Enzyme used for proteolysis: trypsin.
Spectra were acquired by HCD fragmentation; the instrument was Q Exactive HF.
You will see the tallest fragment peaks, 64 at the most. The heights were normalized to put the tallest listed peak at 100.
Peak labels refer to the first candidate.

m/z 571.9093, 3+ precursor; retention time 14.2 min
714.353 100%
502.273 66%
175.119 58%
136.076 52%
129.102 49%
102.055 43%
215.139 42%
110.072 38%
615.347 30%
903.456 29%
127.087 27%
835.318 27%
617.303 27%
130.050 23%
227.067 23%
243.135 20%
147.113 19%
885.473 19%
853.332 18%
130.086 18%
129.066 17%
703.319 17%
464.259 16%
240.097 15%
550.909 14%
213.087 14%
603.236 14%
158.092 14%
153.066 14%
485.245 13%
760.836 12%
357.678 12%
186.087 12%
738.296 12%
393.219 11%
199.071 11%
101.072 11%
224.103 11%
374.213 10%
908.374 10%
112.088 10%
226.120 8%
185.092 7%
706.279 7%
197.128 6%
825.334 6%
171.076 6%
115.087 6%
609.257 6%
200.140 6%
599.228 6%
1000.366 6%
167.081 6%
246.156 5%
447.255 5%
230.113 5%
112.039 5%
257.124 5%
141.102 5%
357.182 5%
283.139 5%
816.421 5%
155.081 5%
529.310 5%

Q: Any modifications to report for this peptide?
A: Yes, specifically acetylation on the N-terminus and oxidation on M8.

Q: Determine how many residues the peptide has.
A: It has 14 residues.

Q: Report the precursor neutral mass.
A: Using (m/z − 1.00728) × 3, the mass is 1712.706 Da.

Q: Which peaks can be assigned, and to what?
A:
- 175.119: y1
- 246.156: y2
- 374.213: y3
- 502.273: y4
- 617.303: y5
- 714.353: y6
- 357.678: y6^2
- 130.050: b1
- 603.236: b5
- 853.332: b7
- 1000.366: b8
- 158.092: y1-NH3
- 485.245: y4-NH3
- 227.067: b2-H2O
- 835.318: b7-H2O
- 102.055: a1
- 825.334: a7
- 185.092: int. PD-CO
- 213.087: int. PD
- 257.124: int. QQ
- 101.072: imm. Q
- 112.088: imm. R-NH3
- 136.076: imm. Y

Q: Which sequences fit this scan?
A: [Acetyl]-SDSDRYSM[Oxidation]PDQQAR
Posterior probability: 99%

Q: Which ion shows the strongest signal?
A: m/z 714.353 is labelled y6, which refers to the last 6 residues (PDQQAR), charge 1+.

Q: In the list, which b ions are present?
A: b1, b5, b7 and b8.